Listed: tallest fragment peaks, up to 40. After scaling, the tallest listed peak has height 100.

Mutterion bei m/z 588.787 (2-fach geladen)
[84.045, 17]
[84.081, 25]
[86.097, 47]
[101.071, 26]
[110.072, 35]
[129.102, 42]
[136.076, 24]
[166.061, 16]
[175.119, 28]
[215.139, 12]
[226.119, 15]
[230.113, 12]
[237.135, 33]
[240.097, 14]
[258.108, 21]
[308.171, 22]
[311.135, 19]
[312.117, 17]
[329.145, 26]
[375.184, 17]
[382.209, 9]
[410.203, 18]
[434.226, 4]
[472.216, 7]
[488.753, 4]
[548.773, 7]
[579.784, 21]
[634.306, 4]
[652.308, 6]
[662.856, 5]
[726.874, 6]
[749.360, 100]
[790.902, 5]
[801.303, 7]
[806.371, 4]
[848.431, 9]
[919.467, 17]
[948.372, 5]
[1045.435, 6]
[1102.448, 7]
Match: QEAVPSCTVSR (prob. 0.99)
Modifications: none
Theoretical neutral mass: 1175.5605 Da
Protein's organism: Mus musculus
Order taken from the database: Q1-E2, S6-S10
Assigned peaks:
| m/z | ion |
|---|---|
| 749.360 | y7 |
| 175.119 | y1 |
| 329.145 | b3 |
| 101.071 | a1 |
| 258.108 | b2 |
| 579.784 | prec-H2O²⁺ |
| 311.135 | b3-H2O |
| 410.203 | b4-H2O |
| 84.045 | imm. E-H2O |
| 919.467 | y9 |
| 375.184 | y7²⁺ |
| 312.117 | b3-NH3 |
| 240.097 | b2-H2O |
| 230.113 | a2 |
| 848.431 | y8 |
| 652.308 | y6 |

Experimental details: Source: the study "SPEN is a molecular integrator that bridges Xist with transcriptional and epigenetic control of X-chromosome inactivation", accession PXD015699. Source organism: Mus musculus. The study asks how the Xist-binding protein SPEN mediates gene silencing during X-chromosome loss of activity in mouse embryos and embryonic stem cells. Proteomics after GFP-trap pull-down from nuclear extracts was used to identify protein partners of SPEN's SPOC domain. The sample: material: nuclear extract; extract: GFP-trap immunoprecipitate. Peptides were produced with trypsin as the protease. How were the spectra acquired? On Q Exactive HF-X, using HCD.